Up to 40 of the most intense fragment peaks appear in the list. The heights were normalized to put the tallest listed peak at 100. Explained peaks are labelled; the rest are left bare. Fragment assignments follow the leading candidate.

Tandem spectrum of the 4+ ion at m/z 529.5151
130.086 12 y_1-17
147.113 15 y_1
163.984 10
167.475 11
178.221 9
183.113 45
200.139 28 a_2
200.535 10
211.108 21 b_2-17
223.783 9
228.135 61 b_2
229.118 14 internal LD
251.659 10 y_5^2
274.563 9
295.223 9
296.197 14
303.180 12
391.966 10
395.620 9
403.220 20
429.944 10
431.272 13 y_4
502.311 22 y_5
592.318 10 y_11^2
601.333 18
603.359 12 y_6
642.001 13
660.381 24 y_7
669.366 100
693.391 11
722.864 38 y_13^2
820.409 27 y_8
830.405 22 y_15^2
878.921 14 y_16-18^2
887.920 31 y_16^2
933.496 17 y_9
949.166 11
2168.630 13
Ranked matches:
* LNLDSQC[Carbamidomethyl]THLIC[Carbamidomethyl]GTAAGRK, 99%
Formula: C86H147N29O29S2 | Monoisotopic mass: 2114.0361 Da | Cleavages seen: 12 of 18 | Protein: PAX-interacting protein 1 (LOC113493606, A0A7E5VGV8) | Residues: 137-155 | Residues whose order the peaks leave open: L1-N2, S5-Q6, C7-T8, H9-L10, A16-R18

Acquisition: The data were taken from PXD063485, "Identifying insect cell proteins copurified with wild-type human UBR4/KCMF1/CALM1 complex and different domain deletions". organism=Trichoplusia ni. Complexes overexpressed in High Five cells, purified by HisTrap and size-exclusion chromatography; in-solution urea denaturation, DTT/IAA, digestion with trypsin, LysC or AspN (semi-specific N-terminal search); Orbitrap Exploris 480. Digestion enzyme: trypsin. Acquisition details: instrument Orbitrap Exploris 480, fragmentation HCD.